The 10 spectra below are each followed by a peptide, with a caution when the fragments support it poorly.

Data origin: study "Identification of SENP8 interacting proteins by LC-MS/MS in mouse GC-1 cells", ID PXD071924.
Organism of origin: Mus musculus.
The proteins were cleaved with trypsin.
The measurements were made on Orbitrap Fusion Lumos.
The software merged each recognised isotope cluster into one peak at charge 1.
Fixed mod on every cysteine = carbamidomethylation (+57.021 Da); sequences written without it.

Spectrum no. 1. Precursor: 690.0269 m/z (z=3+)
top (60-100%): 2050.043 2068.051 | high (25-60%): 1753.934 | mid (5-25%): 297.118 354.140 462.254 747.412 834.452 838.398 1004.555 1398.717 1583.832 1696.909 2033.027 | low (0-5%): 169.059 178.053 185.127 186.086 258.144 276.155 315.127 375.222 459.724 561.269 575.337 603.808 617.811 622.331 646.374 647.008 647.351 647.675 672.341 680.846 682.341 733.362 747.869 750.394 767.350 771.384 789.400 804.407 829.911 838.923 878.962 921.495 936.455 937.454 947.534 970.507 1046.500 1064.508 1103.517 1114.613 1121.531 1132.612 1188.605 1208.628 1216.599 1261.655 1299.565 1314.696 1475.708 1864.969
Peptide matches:
  EGQGLGKHEQGLSTALSVEK (0.99)
Modifications: none
Precursor error: -0.4 ppm
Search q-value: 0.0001
Protein's organism: Mus musculus
Order not fixed by the main ion series: G2-Q3, G6-K7, E19-K20
Fragment ions:
  169.06 b2-H2O
  185.13 int(AL)
  186.09 int(GQ)
  258.14 y2-H2O
  276.16 y2
  297.12 b3-H2O
  315.13 b3
  354.14 b4-H2O
  375.22 y3
  459.72 b9-H2O^2
  462.25 y4
  561.27 b11^2
  575.34 y5
  617.81 b12^2
  622.33 y12-H2O^2
  646.37 y6
  647.01 y19^3
  747.41 y7
  789.40 b8-H2O
  834.45 y8
  936.46 b9
  947.53 y9
  1004.56 y10
  1046.50 b10-H2O
  1064.51 b10
  1103.52 b11-H2O
  1114.61 y11-H2O
  1121.53 b11
  1132.61 y11
  1216.60 b12-H2O
  1261.66 y12
  1398.72 y13
  1475.71 b15-H2O
  1583.83 y15
  1696.91 y16
  1753.93 y17
  1864.97 y18-NH3
  2068.05 prec

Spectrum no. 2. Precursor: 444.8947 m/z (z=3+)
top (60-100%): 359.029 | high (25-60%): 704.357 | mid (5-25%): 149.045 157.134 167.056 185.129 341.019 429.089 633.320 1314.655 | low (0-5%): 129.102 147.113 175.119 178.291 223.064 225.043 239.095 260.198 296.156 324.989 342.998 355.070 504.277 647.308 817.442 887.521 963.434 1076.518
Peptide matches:
  QKLQEDEMRR (0.90)
Modifications: none
Precursor error: +0.5 ppm
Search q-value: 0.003
Protein's organism: Mus musculus
Order not fixed by the main ion series: Q1-K2, Q4-D6, E7-R9
Fragment ions:
  175.12 y1
  296.16 y4^2
  963.43 y7
  1076.52 y8

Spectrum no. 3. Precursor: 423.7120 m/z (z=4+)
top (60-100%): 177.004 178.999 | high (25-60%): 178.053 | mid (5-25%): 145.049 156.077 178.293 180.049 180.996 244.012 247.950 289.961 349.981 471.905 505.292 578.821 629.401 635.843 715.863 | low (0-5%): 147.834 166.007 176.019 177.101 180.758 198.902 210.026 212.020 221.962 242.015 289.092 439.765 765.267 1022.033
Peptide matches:
  GGFCNFMHLRPISR (0.90)
Modifications: only the fixed ones
Precursor error: +0.3 ppm
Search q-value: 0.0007
Protein's organism: Mus musculus
Order not fixed by the main ion series: G1-F3, H8-R14
Fragment ions:
  439.77 y7^2
  505.29 y8^2
  578.82 y9^2
  635.84 y10^2
  715.86 y11^2

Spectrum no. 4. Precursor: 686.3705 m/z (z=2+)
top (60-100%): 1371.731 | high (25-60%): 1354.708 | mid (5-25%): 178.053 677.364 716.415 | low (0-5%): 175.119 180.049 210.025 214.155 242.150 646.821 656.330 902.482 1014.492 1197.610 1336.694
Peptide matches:
  QLVEADTNGLRR (0.90)
Modifications: none
Precursor error: -0.1 ppm
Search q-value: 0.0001
Protein's organism: Mus musculus
Order not fixed by the main ion series: Q1-L2, V3-E4, A5-D6, T7-R11
Fragment ions:
  175.12 y1
  214.16 a2
  242.15 b2
  656.33 b6
  677.36 prec-H2O^2
  716.42 y6
  902.48 y8
  1014.49 y9-NH3
  1371.73 prec

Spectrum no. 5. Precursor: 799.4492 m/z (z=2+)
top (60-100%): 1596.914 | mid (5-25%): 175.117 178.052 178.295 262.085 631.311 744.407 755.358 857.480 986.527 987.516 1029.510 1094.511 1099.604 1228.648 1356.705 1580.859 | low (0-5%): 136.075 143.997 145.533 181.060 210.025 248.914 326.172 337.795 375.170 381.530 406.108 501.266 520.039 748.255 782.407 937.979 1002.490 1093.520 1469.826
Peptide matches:
  KLQELELLQEAQR (0.99)
Modifications: none
Precursor error: +0.2 ppm
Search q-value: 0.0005
Protein's organism: Mus musculus
Order not fixed by the main ion series: K1-L2, Q9-Q12
Fragment ions:
  175.12 y1
  631.31 y5
  744.41 y6
  857.48 y7
  986.53 y8
  1099.60 y9
  1228.65 y10
  1356.71 y11

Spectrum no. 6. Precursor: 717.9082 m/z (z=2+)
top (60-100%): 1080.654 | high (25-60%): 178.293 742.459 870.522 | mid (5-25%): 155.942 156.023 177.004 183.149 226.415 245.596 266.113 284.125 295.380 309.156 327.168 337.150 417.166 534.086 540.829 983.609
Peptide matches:
  EGPAPLGAPLPIFR (0.90)
Modifications: none
Precursor error: -0.9 ppm
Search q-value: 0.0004
Protein's organism: Mus musculus
Order not fixed by the main ion series: E1-P3, G7-A8, P9-R14
Fragment ions:
  266.11 b3-H2O
  284.13 b3
  337.15 b4-H2O
  540.83 y10^2
  742.46 y6
  870.52 y8
  983.61 y9
  1080.65 y10

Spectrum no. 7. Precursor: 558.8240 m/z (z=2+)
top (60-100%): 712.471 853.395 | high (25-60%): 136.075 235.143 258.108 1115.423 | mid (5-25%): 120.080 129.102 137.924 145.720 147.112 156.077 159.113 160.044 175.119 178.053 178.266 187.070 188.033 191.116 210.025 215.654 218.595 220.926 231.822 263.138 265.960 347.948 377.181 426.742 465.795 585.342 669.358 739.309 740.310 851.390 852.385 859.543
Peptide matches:
  ADAFPQVLKK (0.90)
Modifications: none
Precursor error: -0.4 ppm
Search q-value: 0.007
Protein's organism: Mus musculus
Order not fixed by the main ion series: A1-D2, P5-K9
Fragment ions:
  120.08 immonium F
  129.10 y1-H2O
  147.11 y1
  187.07 b2
  258.11 b3
  465.80 y8^2
  712.47 y6
  859.54 y7

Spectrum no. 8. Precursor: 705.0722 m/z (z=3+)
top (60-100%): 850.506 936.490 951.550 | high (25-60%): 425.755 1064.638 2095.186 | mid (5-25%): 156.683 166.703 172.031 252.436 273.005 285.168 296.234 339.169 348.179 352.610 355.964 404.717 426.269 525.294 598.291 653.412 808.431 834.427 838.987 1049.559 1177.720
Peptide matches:
  RQPESPLQLLTPTYITKK (0.90)
Modifications: none
Precursor error: +0.2 ppm
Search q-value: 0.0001
Protein's organism: Mus musculus
Order not fixed by the main ion series: R1-Q2, P3-S5, P12-K18
Fragment ions:
  285.17 b2
  339.17 b6-H2O^2
  348.18 b6^2
  404.72 b7^2
  425.76 y7^2
  525.29 b9^2
  598.29 b5
  808.43 b7
  850.51 y7
  936.49 b8
  951.55 y8
  1049.56 b9
  1064.64 y9
  1177.72 y10

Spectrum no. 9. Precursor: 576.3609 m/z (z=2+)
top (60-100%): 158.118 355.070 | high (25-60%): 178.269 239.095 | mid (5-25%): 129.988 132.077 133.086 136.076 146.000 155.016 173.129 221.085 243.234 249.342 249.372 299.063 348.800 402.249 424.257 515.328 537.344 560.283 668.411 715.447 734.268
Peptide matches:
  GGVPLVKEKPK (0.60)
  something else (0.40)
Fragment ions:
  424.26 b5

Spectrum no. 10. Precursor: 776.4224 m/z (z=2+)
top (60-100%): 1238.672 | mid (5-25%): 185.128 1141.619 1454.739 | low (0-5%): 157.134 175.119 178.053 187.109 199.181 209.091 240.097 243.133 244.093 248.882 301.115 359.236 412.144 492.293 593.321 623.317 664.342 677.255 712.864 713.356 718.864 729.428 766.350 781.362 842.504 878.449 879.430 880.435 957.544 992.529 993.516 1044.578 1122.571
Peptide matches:
  LAEPPSDIQEIALR (0.99)
Modifications: none
Precursor error: -0.1 ppm
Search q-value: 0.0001
Protein's organism: Mus musculus
Order not fixed by the main ion series: L1-A2, Q9-I11, A12-L13
Fragment ions:
  157.13 a2
  175.12 y1
  185.13 b2
  243.13 int(EI)
  359.24 y3
  729.43 y6
  842.50 y7
  957.54 y8
  1044.58 y9
  1141.62 y10
  1238.67 y11